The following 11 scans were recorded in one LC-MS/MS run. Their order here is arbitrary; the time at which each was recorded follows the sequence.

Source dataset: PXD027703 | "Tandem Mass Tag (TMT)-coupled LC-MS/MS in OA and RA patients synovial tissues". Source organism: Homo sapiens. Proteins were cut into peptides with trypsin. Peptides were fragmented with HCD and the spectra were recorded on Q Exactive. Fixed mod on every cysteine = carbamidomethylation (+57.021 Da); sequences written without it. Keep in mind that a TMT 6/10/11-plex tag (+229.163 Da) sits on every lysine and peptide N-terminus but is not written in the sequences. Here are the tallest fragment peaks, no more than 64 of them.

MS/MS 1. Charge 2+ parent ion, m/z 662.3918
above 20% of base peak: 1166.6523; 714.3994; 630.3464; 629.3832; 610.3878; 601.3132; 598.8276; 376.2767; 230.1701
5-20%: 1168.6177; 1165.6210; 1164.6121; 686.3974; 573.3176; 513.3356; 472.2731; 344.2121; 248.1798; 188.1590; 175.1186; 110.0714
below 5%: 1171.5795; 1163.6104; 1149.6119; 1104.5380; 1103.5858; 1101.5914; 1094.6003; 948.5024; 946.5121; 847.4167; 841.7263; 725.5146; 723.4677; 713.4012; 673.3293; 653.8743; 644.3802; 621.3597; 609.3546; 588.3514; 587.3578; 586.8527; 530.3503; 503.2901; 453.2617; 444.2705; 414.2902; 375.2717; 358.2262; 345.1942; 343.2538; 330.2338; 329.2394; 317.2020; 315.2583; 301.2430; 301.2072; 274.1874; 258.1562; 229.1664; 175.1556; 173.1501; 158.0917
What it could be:
1. NQEIPHK: 98%
Ion assignments: 230.1701 cleaved tag; 610.3878 y3; 601.3132 b3; 376.2767 y1; 714.3994 b4; 573.3176 a3; 344.2121 b1; 472.2731 b2; 513.3356 y2; 110.0714 imm(H); 653.8743 parent-NH3(2+); 948.5024 b6; 723.4677 y4; 444.2705 a2
Eluted at 15.8 min

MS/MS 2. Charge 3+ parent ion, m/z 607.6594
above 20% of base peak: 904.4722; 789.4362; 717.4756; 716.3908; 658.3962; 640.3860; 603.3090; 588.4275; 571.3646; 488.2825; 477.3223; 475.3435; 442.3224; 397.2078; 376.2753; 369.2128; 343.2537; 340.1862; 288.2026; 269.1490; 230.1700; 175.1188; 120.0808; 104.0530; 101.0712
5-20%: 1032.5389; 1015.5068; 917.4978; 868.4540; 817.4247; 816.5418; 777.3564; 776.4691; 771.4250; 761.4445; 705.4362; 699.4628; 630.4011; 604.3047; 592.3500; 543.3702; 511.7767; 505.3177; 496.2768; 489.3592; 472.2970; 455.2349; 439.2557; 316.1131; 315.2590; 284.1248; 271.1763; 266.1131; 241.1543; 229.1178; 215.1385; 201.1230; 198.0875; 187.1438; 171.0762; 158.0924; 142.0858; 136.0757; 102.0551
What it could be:
1. IVESMQSTLDAEIR: 99%
Ion assignments: 658.3962 b4; 571.3646 b3; 104.0530 imm(M); 603.3090 y5; 488.2825 y4; 230.1700 cleaved tag; 640.3860 b4-H2O; 288.2026 y2; 904.4722 y8; 175.1188 y1; 789.4362 b5; 343.2537 b1; 716.3908 y6; 101.0712 imm(Q); 442.3224 b2; 229.1178 int. VE; 630.4011 a4; 102.0551 imm(E); 771.4250 b5-H2O; 315.2590 a1; 271.1763 y2-NH3; 761.4445 a5; 187.1438 int. TL-CO; 917.4978 b6; 1032.5389 y9; 316.1131 int. DAE; 1015.5068 y9-NH3; 158.0924 y1-NH3; 215.1385 int. TL; 543.3702 a3; 201.1230 int. VE-CO
Eluted at 50.1 min

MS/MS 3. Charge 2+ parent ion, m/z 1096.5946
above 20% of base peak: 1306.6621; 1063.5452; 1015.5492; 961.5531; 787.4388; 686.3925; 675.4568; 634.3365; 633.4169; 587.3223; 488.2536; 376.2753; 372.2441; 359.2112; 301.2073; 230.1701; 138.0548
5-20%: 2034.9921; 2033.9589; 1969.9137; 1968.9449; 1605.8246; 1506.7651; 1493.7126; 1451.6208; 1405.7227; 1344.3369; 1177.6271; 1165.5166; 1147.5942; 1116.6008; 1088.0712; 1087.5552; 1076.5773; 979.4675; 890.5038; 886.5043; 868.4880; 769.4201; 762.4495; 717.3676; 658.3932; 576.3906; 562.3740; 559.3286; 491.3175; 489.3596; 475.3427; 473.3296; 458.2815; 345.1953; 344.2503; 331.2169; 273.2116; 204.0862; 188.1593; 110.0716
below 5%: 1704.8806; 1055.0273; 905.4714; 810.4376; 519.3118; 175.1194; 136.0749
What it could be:
1. EEVVTVETWQEGSLK: 99%
Ion assignments: 230.1701 cleaved tag; 376.2753 y1; 488.2536 b2; 587.3223 b3; 686.3925 b4; 787.4388 b5; 633.4169 y4; 1015.5492 b7; 359.2112 b1; 1306.6621 y9; 1076.5773 y7; 559.3286 a3; 1177.6271 y8; 886.5043 b6; 1088.0712 parent-NH3(2+); 331.2169 a1; 868.4880 b6-H2O; 890.5038 y6; 1116.6008 b8; 762.4495 y5; 658.3932 a4; 489.3596 y2; 769.4201 b5-H2O; 576.3906 y3
Eluted at 40.7 min

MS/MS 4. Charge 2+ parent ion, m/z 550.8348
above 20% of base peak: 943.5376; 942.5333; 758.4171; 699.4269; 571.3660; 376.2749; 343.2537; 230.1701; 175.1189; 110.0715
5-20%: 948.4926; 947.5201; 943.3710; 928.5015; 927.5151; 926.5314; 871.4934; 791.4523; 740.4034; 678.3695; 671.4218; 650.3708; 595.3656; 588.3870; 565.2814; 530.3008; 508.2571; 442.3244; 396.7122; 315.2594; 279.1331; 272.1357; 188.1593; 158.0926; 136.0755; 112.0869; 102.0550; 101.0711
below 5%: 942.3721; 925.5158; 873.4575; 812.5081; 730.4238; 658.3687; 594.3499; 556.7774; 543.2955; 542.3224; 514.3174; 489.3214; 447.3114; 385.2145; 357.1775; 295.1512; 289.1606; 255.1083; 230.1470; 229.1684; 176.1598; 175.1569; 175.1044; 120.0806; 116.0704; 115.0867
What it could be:
1. IVEQINR: 98%
Ion assignments: 230.1701 cleaved tag; 175.1189 y1; 699.4269 b4; 571.3660 b3; 758.4171 y6; 343.2537 b1; 272.1357 y2-NH3; 315.2594 a1; 442.3244 b2; 530.3008 y4; 158.0926 y1-NH3; 112.0869 imm(R-NH3); 102.0550 imm(E); 101.0711 imm(Q); 740.4034 y6-H2O; 542.3224 parent-NH3(2+); 357.1775 int. VEQ; 812.5081 b5; 385.2145 y3-NH3; 289.1606 y2
Eluted at 21.2 min

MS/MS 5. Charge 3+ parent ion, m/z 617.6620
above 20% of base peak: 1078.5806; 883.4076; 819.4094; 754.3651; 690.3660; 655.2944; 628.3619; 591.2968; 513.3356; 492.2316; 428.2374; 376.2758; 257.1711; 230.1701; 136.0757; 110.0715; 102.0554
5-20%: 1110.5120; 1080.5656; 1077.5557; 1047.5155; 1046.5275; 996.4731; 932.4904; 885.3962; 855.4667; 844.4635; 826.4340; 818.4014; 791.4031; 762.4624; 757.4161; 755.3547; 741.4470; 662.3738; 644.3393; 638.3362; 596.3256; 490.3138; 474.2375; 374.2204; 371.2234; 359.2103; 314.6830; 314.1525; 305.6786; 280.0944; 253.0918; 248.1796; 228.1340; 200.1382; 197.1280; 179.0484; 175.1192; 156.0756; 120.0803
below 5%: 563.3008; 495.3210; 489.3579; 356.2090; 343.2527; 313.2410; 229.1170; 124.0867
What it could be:
1. M(ox)DYVEINIDHK: 99%
Ion assignments: 376.2758 y1; 513.3356 y2; 230.1701 cleaved tag; 819.4094 b5-CH4SO; 628.3619 y3; 110.0715 imm(H); 883.4076 b5; 591.2968 b3-CH4SO; 655.2944 b3; 690.3660 b4-CH4SO; 428.2374 b2-CH4SO; 257.1711 y2(2+); 754.3651 b4; 102.0554 imm(E); 136.0757 imm(Y); 492.2316 b2; 741.4470 y4; 314.6830 y3(2+); 228.1340 int. IN; 932.4904 b6-CH4SO; 200.1382 int. IN-CO; 371.2234 y4(2+); 596.3256 parent-CH4SO(3+); 253.0918 int. DH; 305.6786 y3-H2O(2+); 495.3210 y2-H2O; 229.1170 int. VE
Eluted at 32.0 min

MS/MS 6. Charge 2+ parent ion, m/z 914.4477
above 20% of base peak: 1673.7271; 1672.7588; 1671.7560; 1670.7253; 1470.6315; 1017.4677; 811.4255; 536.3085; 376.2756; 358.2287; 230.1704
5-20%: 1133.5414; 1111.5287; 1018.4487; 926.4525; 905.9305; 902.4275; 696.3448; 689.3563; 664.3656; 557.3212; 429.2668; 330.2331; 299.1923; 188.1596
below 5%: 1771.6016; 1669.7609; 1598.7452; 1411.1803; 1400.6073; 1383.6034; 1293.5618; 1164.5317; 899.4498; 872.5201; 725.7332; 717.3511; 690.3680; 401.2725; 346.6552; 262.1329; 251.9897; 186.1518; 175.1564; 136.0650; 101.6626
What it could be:
1. QAQCGQDFQCK: 99%
Ion assignments: 230.1704 cleaved tag; 358.2287 b1; 536.3085 y2; 376.2756 y1; 1017.4677 b7; 811.4255 y4; 905.9305 parent-NH3(2+); 557.3212 b3; 330.2331 a1; 429.2668 b2; 926.4525 y5; 664.3656 y3; 1111.5287 y7; 689.3563 a4; 902.4275 b6; 717.3511 b4; 1164.5317 b8; 401.2725 a2
Eluted at 18.1 min

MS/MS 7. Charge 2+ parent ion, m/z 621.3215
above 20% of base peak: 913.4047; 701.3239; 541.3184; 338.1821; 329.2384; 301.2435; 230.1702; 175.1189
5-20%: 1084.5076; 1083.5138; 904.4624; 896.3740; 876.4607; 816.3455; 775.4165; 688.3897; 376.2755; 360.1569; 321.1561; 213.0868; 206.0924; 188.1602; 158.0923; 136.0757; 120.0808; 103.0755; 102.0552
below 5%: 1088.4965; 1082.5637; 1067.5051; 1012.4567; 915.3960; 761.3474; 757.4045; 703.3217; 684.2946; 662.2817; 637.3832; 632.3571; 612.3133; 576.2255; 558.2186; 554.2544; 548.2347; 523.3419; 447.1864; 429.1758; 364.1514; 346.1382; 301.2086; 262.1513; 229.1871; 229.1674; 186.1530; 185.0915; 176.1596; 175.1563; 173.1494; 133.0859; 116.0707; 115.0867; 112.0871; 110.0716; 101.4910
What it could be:
1. VPDFSEYR: 99%
Ion assignments: 230.1702 cleaved tag; 913.4047 y7; 329.2384 b1; 701.3239 y5; 338.1821 y2; 301.2435 a1; 541.3184 b3; 175.1189 y1; 136.0757 imm(Y); 904.4624 b6; 158.0923 y1-NH3; 213.0868 int. PD; 120.0808 imm(F); 321.1561 y2-NH3; 102.0552 imm(E); 360.1569 int. PDF; 876.4607 a6; 688.3897 b4; 775.4165 b5; 816.3455 y6; 896.3740 y7-NH3; 112.0871 imm(R-NH3); 757.4045 b5-H2O; 447.1864 int. PDFS; 576.2255 int. PDFSE; 554.2544 y4; 185.0915 int. PD-CO; 346.1382 int. FSE-H2O; 364.1514 int. FSE; 684.2946 y5-NH3; 612.3133 parent-H2O(2+)
Eluted at 33.3 min

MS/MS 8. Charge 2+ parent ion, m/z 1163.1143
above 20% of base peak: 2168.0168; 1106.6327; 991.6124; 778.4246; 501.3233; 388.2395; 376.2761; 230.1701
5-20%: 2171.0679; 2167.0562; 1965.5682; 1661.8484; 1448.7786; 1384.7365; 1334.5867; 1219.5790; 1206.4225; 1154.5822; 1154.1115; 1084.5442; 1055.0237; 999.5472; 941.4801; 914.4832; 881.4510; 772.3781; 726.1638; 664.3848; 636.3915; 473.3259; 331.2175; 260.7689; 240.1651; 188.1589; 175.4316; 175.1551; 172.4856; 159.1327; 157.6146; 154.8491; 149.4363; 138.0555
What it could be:
1. TGLYNYYDDEKEK: 99%
Ion assignments: 230.1701 cleaved tag; 376.2761 y1; 501.3233 b3; 991.6124 y4; 1106.6327 y5; 778.4246 b5; 388.2395 b2; 473.3259 a3; 1219.5790 b8; 331.2175 b1; 664.3848 b4; 1154.5822 parent-NH3(2+); 941.4801 b6; 636.3915 a4; 1334.5867 b9; 1384.7365 y7; 1154.1115 parent-H2O(2+); 1661.8484 y9
Eluted at 31.6 min

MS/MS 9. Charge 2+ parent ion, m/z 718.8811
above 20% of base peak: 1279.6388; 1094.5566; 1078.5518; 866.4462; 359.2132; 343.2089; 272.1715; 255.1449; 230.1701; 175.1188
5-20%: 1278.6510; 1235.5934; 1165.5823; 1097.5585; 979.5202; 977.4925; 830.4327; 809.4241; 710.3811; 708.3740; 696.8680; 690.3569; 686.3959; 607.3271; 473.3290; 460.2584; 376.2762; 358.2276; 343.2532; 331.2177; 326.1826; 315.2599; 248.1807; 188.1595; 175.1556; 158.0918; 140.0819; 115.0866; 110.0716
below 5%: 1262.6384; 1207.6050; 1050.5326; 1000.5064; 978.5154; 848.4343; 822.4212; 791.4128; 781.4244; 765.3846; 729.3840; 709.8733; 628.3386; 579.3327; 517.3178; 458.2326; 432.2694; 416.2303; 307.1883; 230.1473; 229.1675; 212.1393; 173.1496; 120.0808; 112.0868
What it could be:
1. ETFTTGLDAPR: 99%
Ion assignments: 343.2089 y3; 230.1701 cleaved tag; 1094.5566 b8; 255.1449 y2-NH3; 175.1188 y1; 359.2132 b1; 272.1715 y2; 1078.5518 y10; 866.4462 b6; 460.2584 b2; 331.2177 a1; 607.3271 b3; 708.3740 b4; 158.0918 y1-NH3; 809.4241 b5; 1165.5823 b9; 830.4327 y8; 979.5202 b7; 690.3569 b4-H2O; 326.1826 y3-NH3; 977.4925 y9; 710.3811 parent-NH3(2+); 1262.6384 b10; 112.0868 imm(R-NH3); 579.3327 a3; 848.4343 b6-H2O; 432.2694 a2; 791.4128 b5-H2O; 628.3386 y6; 709.8733 parent-H2O(2+); 458.2326 y4; 729.3840 y7; 120.0808 imm(F); 781.4244 a5
Eluted at 28.4 min

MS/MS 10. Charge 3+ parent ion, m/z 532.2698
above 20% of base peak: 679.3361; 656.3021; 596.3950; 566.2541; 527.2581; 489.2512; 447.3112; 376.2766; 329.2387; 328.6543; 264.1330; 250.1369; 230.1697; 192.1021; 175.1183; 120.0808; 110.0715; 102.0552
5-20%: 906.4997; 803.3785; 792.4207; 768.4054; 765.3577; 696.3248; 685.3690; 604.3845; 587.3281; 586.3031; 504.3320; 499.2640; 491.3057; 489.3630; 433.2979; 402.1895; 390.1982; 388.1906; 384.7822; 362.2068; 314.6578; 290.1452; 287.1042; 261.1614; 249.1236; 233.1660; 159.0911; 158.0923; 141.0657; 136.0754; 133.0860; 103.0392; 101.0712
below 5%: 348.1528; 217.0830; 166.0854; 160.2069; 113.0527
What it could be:
1. CHEFLIFEDR: 99%
Ion assignments: 120.0808 imm(F); 230.1697 cleaved tag; 328.6543 b3(2+); 175.1183 y1; 527.2581 b2; 102.0552 imm(E); 110.0715 imm(H); 679.3361 y5; 566.2541 y4; 264.1330 b2(2+); 656.3021 b3; 290.1452 y2; 390.1982 b1; 402.1895 b4(2+); 803.3785 b4; 792.4207 y6; 158.0923 y1-NH3; 362.2068 a1; 261.1614 int. FL; 233.1660 int. FL-CO; 499.2640 a2
Eluted at 40.9 min

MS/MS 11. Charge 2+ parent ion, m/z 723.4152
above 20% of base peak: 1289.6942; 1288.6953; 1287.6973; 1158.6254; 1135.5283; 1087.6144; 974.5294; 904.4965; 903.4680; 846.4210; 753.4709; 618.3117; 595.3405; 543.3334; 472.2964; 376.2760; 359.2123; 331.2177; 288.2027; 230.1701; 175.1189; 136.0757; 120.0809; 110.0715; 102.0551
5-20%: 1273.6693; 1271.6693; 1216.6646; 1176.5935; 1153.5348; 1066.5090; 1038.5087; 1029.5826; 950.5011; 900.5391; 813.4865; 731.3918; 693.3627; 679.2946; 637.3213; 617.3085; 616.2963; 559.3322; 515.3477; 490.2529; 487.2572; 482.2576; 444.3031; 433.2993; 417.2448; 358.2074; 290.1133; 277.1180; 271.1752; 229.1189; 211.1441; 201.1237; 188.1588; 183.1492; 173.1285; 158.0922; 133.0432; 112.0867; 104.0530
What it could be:
1. ELAPLFEELR: 99%
Ion assignments: 120.0809 imm(F); 543.3334 b3; 230.1701 cleaved tag; 359.2123 b1; 288.2027 y2; 175.1189 y1; 472.2964 b2; 753.4709 b5; 331.2177 a1; 1087.6144 y9; 102.0551 imm(E); 974.5294 y8; 1158.6254 b8; 417.2448 y3; 444.3031 a2; 211.1441 int. PL; 900.5391 b6; 158.0922 y1-NH3; 1029.5826 b7; 183.1492 int. PL-CO; 277.1180 int. FE; 271.1752 y2-NH3; 616.2963 int. PLFEE; 112.0867 imm(R-NH3); 693.3627 y5; 487.2572 int. PLFE
Eluted at 52.9 min